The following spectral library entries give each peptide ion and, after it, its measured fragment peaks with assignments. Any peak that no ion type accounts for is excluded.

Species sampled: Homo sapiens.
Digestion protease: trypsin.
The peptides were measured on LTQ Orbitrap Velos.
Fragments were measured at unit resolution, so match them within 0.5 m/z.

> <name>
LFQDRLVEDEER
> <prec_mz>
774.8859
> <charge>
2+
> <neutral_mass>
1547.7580
idx;M/Z;norm. int.;label
1;304.13;400;y2
2;415.18;83;y3-H2O
3;433.18;571;y3
4;434.17;75;y3 iso1
5;523.38;769;y8 2+
6;548.21;291;y4
7;549.20;64;y4 iso1
8;643.32;53;b5-NH3
9;660.33;181;b5
10;661.34;78;b5 iso1
11;677.20;133;y5
12;756.46;236;b6-NH3
13;765.67;358;parent-H2O 2+
14;844.43;58;a7
15;872.45;154;b7
16;873.47;69;b7 iso1
17;889.38;214;y7
18;890.45;89;y7 iso1
19;1001.49;349;b8
20;1002.48;164;b8 iso1
21;1116.51;1000;b9
22;1117.49;511;b9 iso1
23;1143.47;55;y9-NH3
24;1245.55;491;b10
25;1246.54;307;b10 iso1
26;1374.58;218;b11
27;1375.58;153;b11 iso1
Estimated confidence: 99%